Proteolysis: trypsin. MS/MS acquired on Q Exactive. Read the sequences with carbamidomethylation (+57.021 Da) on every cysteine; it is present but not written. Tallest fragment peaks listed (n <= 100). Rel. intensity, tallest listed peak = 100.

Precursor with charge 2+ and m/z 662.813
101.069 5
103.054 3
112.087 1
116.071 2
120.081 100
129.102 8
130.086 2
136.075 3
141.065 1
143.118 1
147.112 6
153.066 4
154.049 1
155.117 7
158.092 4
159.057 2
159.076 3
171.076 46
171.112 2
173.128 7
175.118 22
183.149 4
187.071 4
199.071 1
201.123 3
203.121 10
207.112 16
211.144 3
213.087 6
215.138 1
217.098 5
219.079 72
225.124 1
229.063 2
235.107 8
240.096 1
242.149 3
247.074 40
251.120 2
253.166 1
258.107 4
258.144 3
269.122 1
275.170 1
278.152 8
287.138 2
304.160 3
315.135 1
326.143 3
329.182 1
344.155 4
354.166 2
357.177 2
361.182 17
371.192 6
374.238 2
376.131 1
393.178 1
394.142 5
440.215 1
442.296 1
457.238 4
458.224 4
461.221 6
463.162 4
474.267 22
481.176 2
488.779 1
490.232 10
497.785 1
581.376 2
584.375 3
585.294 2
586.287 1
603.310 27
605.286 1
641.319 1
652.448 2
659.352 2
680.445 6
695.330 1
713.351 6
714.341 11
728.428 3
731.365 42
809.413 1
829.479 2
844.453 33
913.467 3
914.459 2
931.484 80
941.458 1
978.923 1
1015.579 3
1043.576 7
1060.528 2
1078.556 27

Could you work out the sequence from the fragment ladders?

Given a precursor m/z of 662.813 and a charge of 2+, the neutral mass equals 1323.611 Da.

Reading from the C-terminal end, the y series starts at water plus a proton (19.018):
y1 175.118: +156.100 = R
y2 304.160: +129.042 = E
y3 361.182: +57.022 = G
y4 474.267: +113.085 = L/I
y5 603.310: +129.043 = E
y6 731.365: +128.055 = Q
y7 844.453: +113.088 = L/I
y8 931.484: +87.031 = S
y9 1078.556: +147.072 = F
From the end of the y ladder to the whole peptide (MH+): 246.06 = maybe D + M; order not shown

Stepping through the b ions from the N-terminus, beginning from a proton (1.007):
b2 247.074: +246.067 = maybe D + M; order not shown
b3 394.142: +147.068 = F
b4 481.176: +87.034 = S

Combined: <246.067>FSLQELGER. These steps give only the mass of each gap. L = Leu or Ile.

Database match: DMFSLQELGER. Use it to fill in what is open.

246.067 Da is DM, whose residues add up to 246.067.
Its calculated mass is 1323.613 Da, and the precursor gives 1323.611.

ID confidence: 0.99
Fragment matches: 175.118 (y1) | 304.160 (y2) | 361.182 (y3) | 474.267 (y4) | 603.310 (y5) | 731.365 (y6) | 844.453 (y7) | 931.484 (y8) | 1078.556 (y9) | 247.074 (b2) | 394.142 (b3) | 481.176 (b4) | 158.092 (y1-NH3) | 287.138 (y2-NH3) | 344.155 (y3-NH3) | 457.238 (y4-NH3) | 585.294 (y5-H2O) | 586.287 (y5-NH3) | 713.351 (y6-H2O) | 714.341 (y6-NH3) | 357.177 (y6-H2O(2+)) | 913.467 (y8-H2O) | 914.459 (y8-NH3) | 1060.528 (y9-H2O) | 229.063 (b2-H2O) | 376.131 (b3-H2O) | 463.162 (b4-H2O) | 219.079 (a2) | 143.118 (int. LG-CO) | 159.076 (int. GE-CO) | 171.112 (int. LG) | 173.128 (int. SL-CO) | 187.071 (int. GE) | 201.123 (int. SL) | 207.112 (int. FS-CO) | 217.098 (int. FS-H2O) | 235.107 (int. FS) | 240.096 (int. QE-H2O) | 242.149 (int. LQ) | 258.107 (int. QE) | 329.182 (int. SLQ) | 371.192 (int. LQE) | 458.224 (int. SLQE) | 101.069 (immonium Q) | 112.087 (immonium R-NH3) | 120.081 (immonium F)
Likely interfering peptide: IRPLTVFSELTGSPIVQK/3 at m/z 662.39, with 147.112 (y1) | 275.170 (y2) | 374.238 (y3) | 581.376 (b5) | 584.375 (y5) | 680.445 (b6) | 728.428 (y7) | 829.479 (y8)